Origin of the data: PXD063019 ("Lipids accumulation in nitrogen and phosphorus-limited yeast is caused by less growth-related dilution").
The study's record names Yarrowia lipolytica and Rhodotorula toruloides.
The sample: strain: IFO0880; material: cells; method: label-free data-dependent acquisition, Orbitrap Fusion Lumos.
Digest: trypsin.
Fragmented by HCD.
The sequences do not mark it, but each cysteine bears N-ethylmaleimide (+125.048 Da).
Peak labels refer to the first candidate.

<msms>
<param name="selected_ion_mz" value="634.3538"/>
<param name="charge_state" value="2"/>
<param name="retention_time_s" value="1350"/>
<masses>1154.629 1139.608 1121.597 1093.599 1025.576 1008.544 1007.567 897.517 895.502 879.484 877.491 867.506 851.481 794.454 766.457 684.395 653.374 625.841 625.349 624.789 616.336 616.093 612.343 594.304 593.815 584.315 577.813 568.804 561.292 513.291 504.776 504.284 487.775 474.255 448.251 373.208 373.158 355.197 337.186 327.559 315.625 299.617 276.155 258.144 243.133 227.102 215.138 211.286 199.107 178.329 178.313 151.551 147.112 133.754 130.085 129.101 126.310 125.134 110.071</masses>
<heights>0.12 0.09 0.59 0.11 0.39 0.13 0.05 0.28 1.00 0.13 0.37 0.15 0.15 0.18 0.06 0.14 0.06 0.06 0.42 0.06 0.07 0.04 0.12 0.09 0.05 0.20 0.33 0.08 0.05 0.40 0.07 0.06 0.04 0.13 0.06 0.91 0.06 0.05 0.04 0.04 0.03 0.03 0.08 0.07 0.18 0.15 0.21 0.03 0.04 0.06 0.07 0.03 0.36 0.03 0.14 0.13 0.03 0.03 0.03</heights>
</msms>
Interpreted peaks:
- y1 +K, 147.112
- y2 +E, 276.155
- y3 +P, 373.208
- y4 +T, 474.255
- y6 +PL, 684.395
- y8 +GR, 897.517
- y9 +Q, 1025.576
- y9(2+), 513.291
- y10 +E, 1154.629
- y10(2+), 577.813
- b2 +LE, 243.133
- b5 +QGR, 584.315
- b7 +PL, 794.454
- b8 +T, 895.502
- b8(2+), 448.251
- b10 +PE, 1121.597
- y1-H2O, 129.101
- y1-NH3, 130.085
- y2-H2O, 258.144
- y3-H2O, 355.197
- y9-H2O, 1007.567
- y9-NH3, 1008.544
- y9-H2O(2+), 504.284
- y9-NH3(2+), 504.776
- y10-H2O(2+), 568.804
- b8-H2O, 877.491
- b9-H2O(2+), 487.775
- a2, 215.138
- a7, 766.457
- a8, 867.506
- a10, 1093.599
- precursor-H2O(2+), 625.349
- precursor-NH3(2+), 625.841
- internal-TP, 199.107
- internal-PE, 227.102
Peptide candidates:
* LEQGRPLTPEK	99%
Modifications: none; Backbone bonds with an ion: 8 of 10; Precursor neutral mass: 1266.693 Da